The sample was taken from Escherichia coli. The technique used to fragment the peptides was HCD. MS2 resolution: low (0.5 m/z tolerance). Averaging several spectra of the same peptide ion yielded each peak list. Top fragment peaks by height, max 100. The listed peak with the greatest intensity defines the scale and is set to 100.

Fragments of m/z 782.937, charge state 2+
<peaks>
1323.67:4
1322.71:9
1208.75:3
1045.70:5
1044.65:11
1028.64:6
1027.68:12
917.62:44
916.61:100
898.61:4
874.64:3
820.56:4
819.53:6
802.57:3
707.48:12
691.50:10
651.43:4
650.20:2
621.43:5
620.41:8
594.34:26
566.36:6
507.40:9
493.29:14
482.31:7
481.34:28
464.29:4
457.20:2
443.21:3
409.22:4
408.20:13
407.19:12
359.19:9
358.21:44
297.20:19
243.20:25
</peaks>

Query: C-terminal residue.
Lysine [K].

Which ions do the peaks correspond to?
{"507.40": "y(5)", "620.41": "y(6)", "691.50": "y(7)", "819.53": "y(8)", "916.61": "y(9)", "1044.65": "y(10)", "1322.71": "y(12)", "243.20": "b(2)", "358.21": "b(3)", "802.57": "y(8)-17", "898.61": "y(9)-18", "1027.68": "y(10)-17", "493.29": "a(4)", "359.19": "b(3) iso1", "820.56": "y(8) iso1", "917.62": "y(9) iso1", "1028.64": "y(10)-17 iso1", "1045.70": "y(10) iso1", "1323.67": "y(12) iso1"}

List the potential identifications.
IEDYQPQALAIL(+6)GK - 0.99